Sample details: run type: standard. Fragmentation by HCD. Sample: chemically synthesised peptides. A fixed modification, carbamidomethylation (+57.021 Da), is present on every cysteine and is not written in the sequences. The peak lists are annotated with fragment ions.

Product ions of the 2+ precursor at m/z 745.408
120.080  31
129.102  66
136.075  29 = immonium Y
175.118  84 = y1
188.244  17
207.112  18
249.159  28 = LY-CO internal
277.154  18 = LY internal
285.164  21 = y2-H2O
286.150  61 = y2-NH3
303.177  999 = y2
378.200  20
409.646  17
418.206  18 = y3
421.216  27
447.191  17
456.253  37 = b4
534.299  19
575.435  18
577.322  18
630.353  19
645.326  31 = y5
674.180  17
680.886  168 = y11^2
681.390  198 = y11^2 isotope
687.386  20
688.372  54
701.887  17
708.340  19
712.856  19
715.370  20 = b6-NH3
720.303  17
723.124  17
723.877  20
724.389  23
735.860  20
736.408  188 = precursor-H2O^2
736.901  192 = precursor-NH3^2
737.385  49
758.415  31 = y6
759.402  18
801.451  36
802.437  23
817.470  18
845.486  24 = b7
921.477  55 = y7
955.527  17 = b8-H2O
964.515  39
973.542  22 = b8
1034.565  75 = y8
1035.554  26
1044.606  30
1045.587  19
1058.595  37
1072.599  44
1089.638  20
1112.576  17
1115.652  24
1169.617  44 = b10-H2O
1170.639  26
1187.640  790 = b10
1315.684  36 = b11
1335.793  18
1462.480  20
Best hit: EGLRLYLQVDQR - 99%
PTMs: none | Cleavages seen: 9 of 11